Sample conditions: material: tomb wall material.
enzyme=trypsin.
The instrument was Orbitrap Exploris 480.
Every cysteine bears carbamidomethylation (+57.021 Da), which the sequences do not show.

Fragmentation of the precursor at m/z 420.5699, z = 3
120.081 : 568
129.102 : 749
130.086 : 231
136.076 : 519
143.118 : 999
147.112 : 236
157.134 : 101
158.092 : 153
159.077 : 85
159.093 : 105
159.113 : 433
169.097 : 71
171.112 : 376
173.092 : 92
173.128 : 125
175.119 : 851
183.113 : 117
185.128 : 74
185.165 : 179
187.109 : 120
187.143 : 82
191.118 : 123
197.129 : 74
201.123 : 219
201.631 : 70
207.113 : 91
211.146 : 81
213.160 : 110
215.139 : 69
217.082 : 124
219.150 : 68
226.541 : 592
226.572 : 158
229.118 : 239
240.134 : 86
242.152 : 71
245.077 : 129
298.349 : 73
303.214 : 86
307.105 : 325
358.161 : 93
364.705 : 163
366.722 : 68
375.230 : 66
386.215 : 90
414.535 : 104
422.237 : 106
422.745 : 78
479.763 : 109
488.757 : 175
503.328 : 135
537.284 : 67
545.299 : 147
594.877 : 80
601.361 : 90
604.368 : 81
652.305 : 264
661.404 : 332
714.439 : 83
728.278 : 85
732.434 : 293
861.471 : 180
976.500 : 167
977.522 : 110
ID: AVLDEAGTTVKR
Confidence: 0.99
Formula: C53H94N16O19
Matched intensity: 35%
Bonds covered: 9 of 11
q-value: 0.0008
Measured neutral mass: 1258.688 Da
Assigned peaks:
143.118: a2
158.092: y1-NH3
171.112: b2
175.119: y1
303.214: y2
358.161: int LDE
366.722: y7++
422.237: y8-H2O++
488.757: y9++
503.328: y4
545.299: y10++
604.368: y5
661.404: y6
732.434: y7
861.471: y8
976.500: y9